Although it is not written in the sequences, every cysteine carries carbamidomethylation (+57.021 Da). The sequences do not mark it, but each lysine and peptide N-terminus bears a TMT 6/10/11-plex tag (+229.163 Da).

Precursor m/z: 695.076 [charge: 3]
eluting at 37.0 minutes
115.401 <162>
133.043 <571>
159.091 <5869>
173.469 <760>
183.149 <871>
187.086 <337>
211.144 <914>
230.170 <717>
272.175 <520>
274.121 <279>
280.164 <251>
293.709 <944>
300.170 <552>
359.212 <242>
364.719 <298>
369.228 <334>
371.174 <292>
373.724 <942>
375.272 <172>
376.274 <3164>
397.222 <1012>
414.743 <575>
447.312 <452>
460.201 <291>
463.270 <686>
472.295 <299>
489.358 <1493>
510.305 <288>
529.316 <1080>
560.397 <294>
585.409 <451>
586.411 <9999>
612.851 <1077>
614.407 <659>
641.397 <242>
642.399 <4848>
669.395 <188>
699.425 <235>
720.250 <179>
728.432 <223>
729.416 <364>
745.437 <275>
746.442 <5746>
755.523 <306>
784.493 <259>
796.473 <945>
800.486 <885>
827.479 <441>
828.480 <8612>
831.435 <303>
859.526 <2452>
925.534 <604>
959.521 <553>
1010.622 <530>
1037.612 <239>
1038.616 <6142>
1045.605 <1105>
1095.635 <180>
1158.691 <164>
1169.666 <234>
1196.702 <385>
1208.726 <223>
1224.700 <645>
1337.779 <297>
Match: ELGIWPLWLCPLK [confident, 99%]
Calculated mass: 2082.2106 Da
Intensity explained: 86%
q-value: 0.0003
Stretches of unproven order: none
Peak labels:
ion	m/z
imm(C(cam))	133.04
imm(W)	159.09
internal-PL-CO	183.15
internal-PL	211.14
whole tag	230.17
internal-IW-CO	272.18
internal-LC	274.12
y3++	293.71
internal-IW	300.17
b1	359.21
internal-LCP	371.17
y4++	373.72
y1	376.27
internal-IWP	397.22
internal-WLC	460.20
b2	472.30
y2	489.36
internal-IWPL	510.31
b3	529.32
y3	586.41
a4	614.41
b4	642.40
y4-H2O	728.43
y4-NH3	729.42
y4	746.44
a5	800.49
b5	828.48
y5	859.53
b6	925.53
a7	1010.62
b7	1038.62
y6	1045.61
y7	1158.69
a8	1196.70
b8	1224.70
b9	1337.78

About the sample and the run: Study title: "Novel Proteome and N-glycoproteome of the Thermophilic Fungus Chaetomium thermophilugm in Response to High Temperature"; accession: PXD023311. The sample was prepared from Thermochaetoides thermophila. Conditions of this sample: strain: CGMCC 3.17990; material: mycelium; medium: CCM medium; time: 3 days growth; temperature: 30, 50 and 55 °C mixed in one TMT set; fraction: 13. Proteolytic enzyme: trypsin. Precursors were fragmented using HCD; instrument: Q Exactive Plus.